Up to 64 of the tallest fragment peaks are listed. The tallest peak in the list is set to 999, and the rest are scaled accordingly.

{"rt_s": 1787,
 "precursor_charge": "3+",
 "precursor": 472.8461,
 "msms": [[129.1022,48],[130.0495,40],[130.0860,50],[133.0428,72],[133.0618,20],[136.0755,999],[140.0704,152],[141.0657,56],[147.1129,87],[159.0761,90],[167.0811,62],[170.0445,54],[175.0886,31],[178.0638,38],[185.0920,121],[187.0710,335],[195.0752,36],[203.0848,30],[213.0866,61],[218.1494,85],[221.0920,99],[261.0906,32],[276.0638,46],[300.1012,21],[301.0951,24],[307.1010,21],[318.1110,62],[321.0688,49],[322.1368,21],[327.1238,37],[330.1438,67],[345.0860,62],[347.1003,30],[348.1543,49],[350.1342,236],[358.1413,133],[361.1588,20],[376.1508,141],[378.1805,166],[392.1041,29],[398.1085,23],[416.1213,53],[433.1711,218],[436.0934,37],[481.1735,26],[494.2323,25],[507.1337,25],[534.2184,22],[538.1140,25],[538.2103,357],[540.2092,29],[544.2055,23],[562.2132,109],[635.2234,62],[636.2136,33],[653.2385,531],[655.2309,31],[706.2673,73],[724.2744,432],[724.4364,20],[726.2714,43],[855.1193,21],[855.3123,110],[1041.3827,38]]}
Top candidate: [Glu->pyro-Glu]-ETYGEMADC[Carbamidomethyl]C[Carbamidomethyl]AK (confidence 75%) / other (confidence 25%)
Fragment annotation: y1-H2O+ at 129.1022 | y1-NH3+ at 130.0860 | imm(C(cam)) at 133.0428 | imm(Y) at 136.0755 | y1+ at 147.1129 | int GE-CO at 159.0761 | int MA-CO at 175.0886 | a2+ at 185.0920 | int GE at 187.0710 | b2-H2O+ at 195.0752 | int MA at 203.0848 | b2+ at 213.0866 | y2+ at 218.1494 | int YG at 221.0920 | int EM at 261.0906 | int DC[Carbamidomethyl] at 276.0638 | int GEM-H2O at 300.1012 | int GEM at 318.1110 | int C[Carbamidomethyl]C[Carbamidomethyl] at 321.0688 | int TYG at 322.1368 | y5++ at 327.1238 | int ADC[Carbamidomethyl] at 347.1003 | a3+ at 348.1543 | int YGE at 350.1342 | b3-H2O+ at 358.1413 | b3+ at 376.1508 | y3+ at 378.1805 | int C[Carbamidomethyl]C[Carbamidomethyl]A at 392.1041 | b4+ at 433.1711 | int DC[Carbamidomethyl]C[Carbamidomethyl] at 436.0934 | int YGEM at 481.1735 | int ADC[Carbamidomethyl]C[Carbamidomethyl] at 507.1337 | a5+ at 534.2184 | y4+ at 538.2103 | b5-H2O+ at 544.2055 | b5+ at 562.2132 | y5-H2O+ at 635.2234 | y5-NH3+ at 636.2136 | y5+ at 653.2385 | y6-H2O+ at 706.2673 | y6+ at 724.2744 | y7+ at 855.3123 | y9+ at 1041.3827

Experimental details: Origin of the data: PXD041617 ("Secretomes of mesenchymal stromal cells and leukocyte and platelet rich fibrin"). Origin (species): Homo sapiens. The sample: material: L-PRF conditioned medium; extract: conditioned medium, 3 kDa ultrafiltration. The digest was prepared with trypsin. Acquired on LTQ Orbitrap Elite with HCD.